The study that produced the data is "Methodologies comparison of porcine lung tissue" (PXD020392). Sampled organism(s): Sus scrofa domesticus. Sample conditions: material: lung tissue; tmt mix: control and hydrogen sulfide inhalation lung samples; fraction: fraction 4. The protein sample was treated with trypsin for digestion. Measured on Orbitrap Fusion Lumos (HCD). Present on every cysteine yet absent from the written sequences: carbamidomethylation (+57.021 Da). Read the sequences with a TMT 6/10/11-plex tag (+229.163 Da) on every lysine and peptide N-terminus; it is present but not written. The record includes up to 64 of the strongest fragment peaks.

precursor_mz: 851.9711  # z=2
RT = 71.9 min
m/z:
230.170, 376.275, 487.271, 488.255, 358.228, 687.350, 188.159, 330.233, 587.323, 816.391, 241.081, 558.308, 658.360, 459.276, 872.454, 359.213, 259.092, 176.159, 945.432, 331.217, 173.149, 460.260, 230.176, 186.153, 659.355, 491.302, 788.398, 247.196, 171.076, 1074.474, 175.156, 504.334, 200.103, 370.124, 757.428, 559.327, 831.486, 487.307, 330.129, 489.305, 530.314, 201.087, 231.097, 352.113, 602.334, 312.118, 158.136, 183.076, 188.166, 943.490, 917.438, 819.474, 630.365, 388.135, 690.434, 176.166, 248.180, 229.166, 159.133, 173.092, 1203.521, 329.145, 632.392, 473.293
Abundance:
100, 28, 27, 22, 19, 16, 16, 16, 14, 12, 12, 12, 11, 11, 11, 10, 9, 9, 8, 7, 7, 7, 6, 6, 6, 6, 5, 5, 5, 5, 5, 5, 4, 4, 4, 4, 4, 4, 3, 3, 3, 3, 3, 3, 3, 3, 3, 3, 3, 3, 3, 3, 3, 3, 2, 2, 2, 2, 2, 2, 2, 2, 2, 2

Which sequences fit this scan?
EEVAVDAQQQK
P(correct): 99%

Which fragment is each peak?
[(230.170, "cleaved tag"), (331.217, "a1"), (359.213, "b1"), (376.275, "y1"), (460.260, "a2"), (487.307, "y2-NH3"), (488.255, "b2"), (504.334, "y2"), (559.327, "a3"), (587.323, "b3"), (630.365, "a4"), (632.392, "y3"), (658.360, "b4"), (757.428, "b5"), (831.486, "y5"), (872.454, "b6"), (943.490, "b7")]

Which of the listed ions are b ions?
b1, b2, b3, b4, b5, b6 and b7.

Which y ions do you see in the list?
y1, y2, y3 and y5.